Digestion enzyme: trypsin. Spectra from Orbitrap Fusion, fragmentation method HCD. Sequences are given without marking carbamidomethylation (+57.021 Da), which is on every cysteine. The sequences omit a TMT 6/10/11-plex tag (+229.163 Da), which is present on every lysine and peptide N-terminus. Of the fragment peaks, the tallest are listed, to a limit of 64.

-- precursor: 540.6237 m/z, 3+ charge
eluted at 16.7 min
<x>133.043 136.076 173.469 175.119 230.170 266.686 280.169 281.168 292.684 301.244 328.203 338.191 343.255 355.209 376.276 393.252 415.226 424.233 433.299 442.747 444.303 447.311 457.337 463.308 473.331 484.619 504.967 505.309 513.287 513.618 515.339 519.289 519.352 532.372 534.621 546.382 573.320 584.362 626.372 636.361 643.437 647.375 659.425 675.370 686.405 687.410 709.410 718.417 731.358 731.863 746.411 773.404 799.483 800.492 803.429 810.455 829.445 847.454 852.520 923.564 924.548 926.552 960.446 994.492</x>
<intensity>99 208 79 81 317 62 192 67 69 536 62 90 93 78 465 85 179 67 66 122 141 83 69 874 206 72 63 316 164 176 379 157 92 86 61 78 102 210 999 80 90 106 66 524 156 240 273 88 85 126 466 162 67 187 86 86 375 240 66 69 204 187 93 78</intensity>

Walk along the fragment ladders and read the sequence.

The neutral mass calculated from the precursor m/z 540.6237 and charge 3+ is 1618.849 Da.

Reading the y ions from the C-terminus, with water plus a proton (19.018) as the start:
y1 376.276: +357.258 = K(+229.16)
y2 463.308: +87.032 = S
y3 626.372: +163.064 = Y
y4 773.404: +147.032 = M(+15.99)
From the final y ion to the whole peptide (MH+): 846.45 = a gap of unknown composition

The b series is read from the N-terminus and starts from a proton (1.007):
b1 343.255: +342.248 = L/I with the terminal +229.16
b2 444.303: +101.048 = T
b3 515.339: +71.036 = A
b4 675.370: +160.031 = C(+57.02)
b5 746.411: +71.041 = A
b6 847.454: +101.043 = T
b7 994.492: +147.038 = M(+15.99)
Last b -> MH+ - H2O (whole peptide): 607.35 = a gap of unknown composition

ITACATM(+15.99)YSK matches; calculated mass 1618.846 Da. Telling L from I takes more than these masses.

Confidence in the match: 99%
Annotated peaks:
133.043: imm(C(cam))
136.076: imm(Y)
230.170: tag ion
343.255: b1
376.276: y1
444.303: b2
463.308: y2
515.339: b3
519.289: prec-CH4SO(3+)
534.621: prec-H2O(3+)
626.372: y3
647.375: a4
675.370: b4
709.410: y4-CH4SO
718.417: a5
746.411: b5
773.404: y4
810.455: y5-CH4SO
829.445: b6-H2O
847.454: b6
994.492: b7